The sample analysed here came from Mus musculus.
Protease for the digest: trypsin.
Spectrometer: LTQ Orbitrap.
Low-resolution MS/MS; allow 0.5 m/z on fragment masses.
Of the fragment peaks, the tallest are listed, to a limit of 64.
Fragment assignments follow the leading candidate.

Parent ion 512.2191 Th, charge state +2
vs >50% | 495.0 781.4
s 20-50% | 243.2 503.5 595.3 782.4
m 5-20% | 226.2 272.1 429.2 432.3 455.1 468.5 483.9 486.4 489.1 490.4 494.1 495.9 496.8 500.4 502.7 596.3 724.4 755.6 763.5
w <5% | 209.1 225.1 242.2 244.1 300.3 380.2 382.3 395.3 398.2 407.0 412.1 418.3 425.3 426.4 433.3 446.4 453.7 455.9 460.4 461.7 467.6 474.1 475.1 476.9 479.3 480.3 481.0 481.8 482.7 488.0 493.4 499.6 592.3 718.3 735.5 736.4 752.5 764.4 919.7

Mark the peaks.
* 781.4 = y6
* 503.5 = p-H2O²⁺
* 782.4 = y6 isotope
* 595.3 = y4
* 243.2 = b2
* 272.1 = a3 or y2
* 432.3 = y3
* 763.5 = y6-H2O
* 226.2 = b2-NH3
* 596.3 = y4 isotope
* 429.2 = b4
* 455.1 = y7²⁺
* 724.4 = y5
* 592.3 = b5
* 412.1 = b4-NH3
* 300.3 = b3
* 433.3 = y3 isotope
* 225.1 = b2-H2O

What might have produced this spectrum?
NQGEYC[Carbamidomethyl]PR
Assignment confidence: 99%